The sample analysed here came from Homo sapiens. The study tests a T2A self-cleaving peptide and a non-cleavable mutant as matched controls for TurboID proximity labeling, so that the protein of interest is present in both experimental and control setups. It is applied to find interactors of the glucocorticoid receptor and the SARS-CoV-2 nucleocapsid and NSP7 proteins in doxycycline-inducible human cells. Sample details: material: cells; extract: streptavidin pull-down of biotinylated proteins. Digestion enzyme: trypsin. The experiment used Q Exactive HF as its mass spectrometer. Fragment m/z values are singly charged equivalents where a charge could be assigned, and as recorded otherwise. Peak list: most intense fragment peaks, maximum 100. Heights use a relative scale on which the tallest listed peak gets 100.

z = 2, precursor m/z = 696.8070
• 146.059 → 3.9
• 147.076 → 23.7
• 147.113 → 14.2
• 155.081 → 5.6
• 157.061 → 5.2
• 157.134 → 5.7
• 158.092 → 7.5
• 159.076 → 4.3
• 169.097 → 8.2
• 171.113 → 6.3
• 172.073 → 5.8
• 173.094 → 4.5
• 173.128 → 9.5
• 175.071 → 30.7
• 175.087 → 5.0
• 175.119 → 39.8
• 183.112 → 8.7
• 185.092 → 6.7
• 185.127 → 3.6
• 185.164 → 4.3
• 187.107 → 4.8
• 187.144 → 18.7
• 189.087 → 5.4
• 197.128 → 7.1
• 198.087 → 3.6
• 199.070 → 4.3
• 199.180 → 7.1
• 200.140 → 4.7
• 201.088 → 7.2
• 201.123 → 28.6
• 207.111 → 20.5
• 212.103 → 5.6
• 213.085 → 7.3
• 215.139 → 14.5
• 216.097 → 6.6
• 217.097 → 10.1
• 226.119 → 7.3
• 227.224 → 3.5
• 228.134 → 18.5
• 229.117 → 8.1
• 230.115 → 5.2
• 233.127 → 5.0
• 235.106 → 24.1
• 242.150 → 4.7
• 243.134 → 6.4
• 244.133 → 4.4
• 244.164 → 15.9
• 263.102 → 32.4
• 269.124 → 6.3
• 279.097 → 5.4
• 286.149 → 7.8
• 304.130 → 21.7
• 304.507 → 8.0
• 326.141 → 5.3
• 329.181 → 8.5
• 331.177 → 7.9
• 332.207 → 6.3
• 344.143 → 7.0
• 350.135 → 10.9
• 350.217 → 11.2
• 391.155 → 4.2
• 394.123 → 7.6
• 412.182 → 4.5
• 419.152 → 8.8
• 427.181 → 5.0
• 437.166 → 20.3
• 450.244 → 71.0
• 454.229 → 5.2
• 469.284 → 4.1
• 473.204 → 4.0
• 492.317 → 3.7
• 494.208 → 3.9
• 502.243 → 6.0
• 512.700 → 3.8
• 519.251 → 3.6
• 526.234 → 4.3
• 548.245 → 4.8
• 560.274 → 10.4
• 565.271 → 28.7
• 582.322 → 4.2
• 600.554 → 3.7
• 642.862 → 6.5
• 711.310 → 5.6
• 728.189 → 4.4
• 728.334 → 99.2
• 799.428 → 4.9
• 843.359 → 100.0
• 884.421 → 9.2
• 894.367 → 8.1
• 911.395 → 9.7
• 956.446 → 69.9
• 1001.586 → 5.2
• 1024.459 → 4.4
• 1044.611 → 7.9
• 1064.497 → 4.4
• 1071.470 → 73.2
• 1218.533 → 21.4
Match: SSFDLDYDFQR (0.99)
Calculated mass: 1391.5994 Da; Matched intensity: 64%; Bonds covered: 8 of 10; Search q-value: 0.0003; Protein's organism: Homo sapiens; Cleavage: one end was not made by the enzyme
Fragment matches:
| m/z | ion |
|---|---|
| 843.36 | y6 |
| 728.33 | y5 |
| 1071.47 | y8 |
| 450.24 | y3 |
| 956.45 | y7 |
| 175.12 | y1 |
| 263.10 | int(FD) |
| 175.07 | b2 |
| 565.27 | y4 |
| 201.12 | int(DL-CO) |
| 235.11 | int(SF) |
| 147.08 | a2 |
| 304.13 | b3-H2O |
| 1218.53 | y9 |
| 207.11 | int(SF-CO) |
| 437.17 | b4 |
| 350.14 | int(SFD) |
| 217.10 | int(SF-H2O) |
| 419.15 | b4-H2O |
| 229.12 | int(DL) |
| 286.15 | y2-NH3 |
| 394.12 | int(DYD) |
| 158.09 | y1-NH3 |
| 344.14 | int(DLD) |
| 711.31 | y5-NH3 |
| 279.10 | int(DY) |
| 157.06 | b2-H2O |
| 548.25 | y4-NH3 |